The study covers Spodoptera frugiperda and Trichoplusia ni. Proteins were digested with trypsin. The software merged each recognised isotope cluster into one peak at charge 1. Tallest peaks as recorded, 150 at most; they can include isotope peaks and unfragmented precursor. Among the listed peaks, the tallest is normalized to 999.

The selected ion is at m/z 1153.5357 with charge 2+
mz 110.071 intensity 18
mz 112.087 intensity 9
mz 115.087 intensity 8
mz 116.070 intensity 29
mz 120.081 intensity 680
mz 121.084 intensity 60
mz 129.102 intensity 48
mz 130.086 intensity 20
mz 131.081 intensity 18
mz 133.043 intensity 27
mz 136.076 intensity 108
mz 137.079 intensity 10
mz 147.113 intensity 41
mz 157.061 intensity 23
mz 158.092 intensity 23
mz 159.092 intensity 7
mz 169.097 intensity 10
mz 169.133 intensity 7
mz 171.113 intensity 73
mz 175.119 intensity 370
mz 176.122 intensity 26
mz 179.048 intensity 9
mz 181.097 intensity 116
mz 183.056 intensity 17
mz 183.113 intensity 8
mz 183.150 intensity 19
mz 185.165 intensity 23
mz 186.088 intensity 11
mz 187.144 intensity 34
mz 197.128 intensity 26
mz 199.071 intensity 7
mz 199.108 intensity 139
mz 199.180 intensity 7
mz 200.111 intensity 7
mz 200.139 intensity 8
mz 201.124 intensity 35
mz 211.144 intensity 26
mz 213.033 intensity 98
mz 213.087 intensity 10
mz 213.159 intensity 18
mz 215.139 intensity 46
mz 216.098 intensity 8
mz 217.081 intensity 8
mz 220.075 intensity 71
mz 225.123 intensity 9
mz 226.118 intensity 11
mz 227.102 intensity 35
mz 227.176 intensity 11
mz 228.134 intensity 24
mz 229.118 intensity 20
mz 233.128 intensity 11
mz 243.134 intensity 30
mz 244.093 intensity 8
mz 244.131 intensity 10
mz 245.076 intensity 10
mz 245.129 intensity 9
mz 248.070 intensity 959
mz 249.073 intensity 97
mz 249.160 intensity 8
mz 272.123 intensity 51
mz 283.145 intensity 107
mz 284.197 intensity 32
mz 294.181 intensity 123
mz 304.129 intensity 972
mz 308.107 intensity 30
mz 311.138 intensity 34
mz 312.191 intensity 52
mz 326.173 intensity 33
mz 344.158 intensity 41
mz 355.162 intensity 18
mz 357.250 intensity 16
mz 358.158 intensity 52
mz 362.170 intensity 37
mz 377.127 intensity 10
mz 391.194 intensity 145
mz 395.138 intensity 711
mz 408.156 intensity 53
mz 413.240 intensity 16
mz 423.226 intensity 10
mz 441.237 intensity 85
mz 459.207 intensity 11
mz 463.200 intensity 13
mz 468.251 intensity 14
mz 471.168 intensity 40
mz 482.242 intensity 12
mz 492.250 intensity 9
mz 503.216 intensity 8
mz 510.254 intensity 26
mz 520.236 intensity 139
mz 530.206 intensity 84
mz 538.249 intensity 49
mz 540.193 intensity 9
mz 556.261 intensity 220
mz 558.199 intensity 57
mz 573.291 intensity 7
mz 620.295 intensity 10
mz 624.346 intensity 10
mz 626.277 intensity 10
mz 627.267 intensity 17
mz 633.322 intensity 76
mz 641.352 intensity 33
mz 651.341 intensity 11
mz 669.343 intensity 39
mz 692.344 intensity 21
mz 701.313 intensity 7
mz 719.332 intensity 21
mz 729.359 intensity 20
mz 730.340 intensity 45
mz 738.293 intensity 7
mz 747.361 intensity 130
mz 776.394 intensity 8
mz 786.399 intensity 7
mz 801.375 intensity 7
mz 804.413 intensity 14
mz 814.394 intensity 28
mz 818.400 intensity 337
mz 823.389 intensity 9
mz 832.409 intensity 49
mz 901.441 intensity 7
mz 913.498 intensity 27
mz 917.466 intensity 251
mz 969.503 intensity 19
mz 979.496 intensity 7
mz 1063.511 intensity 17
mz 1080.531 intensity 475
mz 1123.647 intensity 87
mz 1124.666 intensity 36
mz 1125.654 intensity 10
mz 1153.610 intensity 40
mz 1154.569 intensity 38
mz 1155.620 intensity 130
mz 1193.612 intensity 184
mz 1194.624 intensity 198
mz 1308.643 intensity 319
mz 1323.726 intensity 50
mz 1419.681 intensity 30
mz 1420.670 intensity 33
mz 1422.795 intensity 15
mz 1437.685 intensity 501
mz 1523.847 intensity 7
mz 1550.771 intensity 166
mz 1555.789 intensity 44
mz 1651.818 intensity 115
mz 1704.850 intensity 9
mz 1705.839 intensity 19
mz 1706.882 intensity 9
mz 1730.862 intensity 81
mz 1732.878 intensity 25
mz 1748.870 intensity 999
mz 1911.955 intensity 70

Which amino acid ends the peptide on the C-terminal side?
The residue is arginine (R).

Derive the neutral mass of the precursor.
Evaluating 2 × (m/z − 1.00728) gives 2305.057 Da.

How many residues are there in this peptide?
Residue count: 19.

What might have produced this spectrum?
- SC(cam)FYPTIEDIYVANIETDR (99%)

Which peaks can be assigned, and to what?
y15 (1748.870); b2 (248.070); b3 (395.138); F immonium (120.081); y12 (1437.685); y9 (1080.531); y1 (175.119); y7 (818.400); y11 (1308.643); y8 (917.466); int. PTIED (556.261); y10 13C (1194.624); y10 (1193.612); y13 (1550.771); y3 (391.194); y4 (520.236); int. PT (199.108); y6 (747.361); int. PTI-H2O (294.181); int. PT-H2O (181.097); y14 (1651.818); Y immonium (136.076); int. FY-CO (283.145); b2 13C (249.073); int. PTIE (441.237); a4 (530.206); y15-H2O (1730.862); y5 (633.322); int. VA (171.113); a2 (220.075); F immonium 13C (121.084); b4 (558.199); int. PTI (312.191); int. IED (358.158); int. TI (215.139); y6-NH3 (730.340); int. YPT-H2O (344.158); int. C(cam)FY (471.168); int. PTIEDI (669.343); int. YPT (362.170); int. DI-CO (201.124); int. TI-CO (187.144); int. FY (311.138); y12-NH3 (1420.670); int. IE (243.134); int. C(cam)F (308.107); y12-H2O (1419.681); C(cam) immonium (133.043); int. TI-H2O (197.128); y1 13C (176.122); int. NI (228.134); y1-NH3 (158.092); int. DI (229.118); y6-H2O (729.359); y9-NH3 (1063.511); int. AN (186.088); int. TIED (459.207); Y immonium 13C (137.079); b3-H2O (377.127); int. ED (245.076); int. IE-H2O (225.123); b4-H2O (540.193); R-NH3 immonium (112.087); int. TD (217.081); int. NI-CO (200.139); int. TD-H2O (199.071); y7-NH3 (801.375); int. PT 13C (200.111); b6-H2O (738.293)

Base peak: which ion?
m/z 1748.870 is assigned as y15, that is, the last 15 residues (PTIEDIYVANIETDR), charge 1+.